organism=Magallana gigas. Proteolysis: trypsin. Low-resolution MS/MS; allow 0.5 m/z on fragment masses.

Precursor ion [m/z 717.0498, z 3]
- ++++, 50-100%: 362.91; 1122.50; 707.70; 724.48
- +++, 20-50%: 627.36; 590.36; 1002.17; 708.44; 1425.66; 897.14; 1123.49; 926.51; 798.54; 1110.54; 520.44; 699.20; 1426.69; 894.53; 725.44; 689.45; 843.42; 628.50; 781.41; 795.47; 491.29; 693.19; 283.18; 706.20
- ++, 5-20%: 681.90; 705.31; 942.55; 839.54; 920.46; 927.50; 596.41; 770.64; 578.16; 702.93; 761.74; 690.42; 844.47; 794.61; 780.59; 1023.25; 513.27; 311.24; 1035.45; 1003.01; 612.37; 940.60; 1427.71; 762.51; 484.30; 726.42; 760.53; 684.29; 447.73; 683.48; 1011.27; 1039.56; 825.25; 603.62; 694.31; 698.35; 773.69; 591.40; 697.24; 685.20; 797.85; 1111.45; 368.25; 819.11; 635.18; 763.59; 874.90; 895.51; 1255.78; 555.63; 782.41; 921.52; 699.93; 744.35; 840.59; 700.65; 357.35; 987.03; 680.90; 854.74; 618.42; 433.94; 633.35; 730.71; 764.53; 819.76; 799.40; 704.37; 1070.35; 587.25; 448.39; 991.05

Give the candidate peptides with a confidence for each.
{"LRDQNPGITDLSDPNRPLK": "secure"}

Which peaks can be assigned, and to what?
ion	m/z
y3	357.35
b6 2+ or y6 2+	362.91
b8 2+	447.73
b4 or y4	513.27
y9 2+	520.44
y10 2+	578.16
b11 2+	612.37
y5 or b5	627.36
y6	724.48
y6 iso1	725.44
b7	781.41
b7 iso1	782.41
y15 2+ or b15 2+	819.11
y7	839.54
y7 iso1	840.59
b8	894.53
b8 iso1	895.51
b16 2+	897.14
y8	926.51
y8 iso1	927.50
y17 2+	940.60
b18 2+	1002.17
y9	1039.56
b10	1110.54
b10 iso1	1111.45
y11	1255.78
b13	1425.66
b13 iso1	1426.69

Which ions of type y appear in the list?
y3, y6, y7, y8, y9, y10, y11 and y17.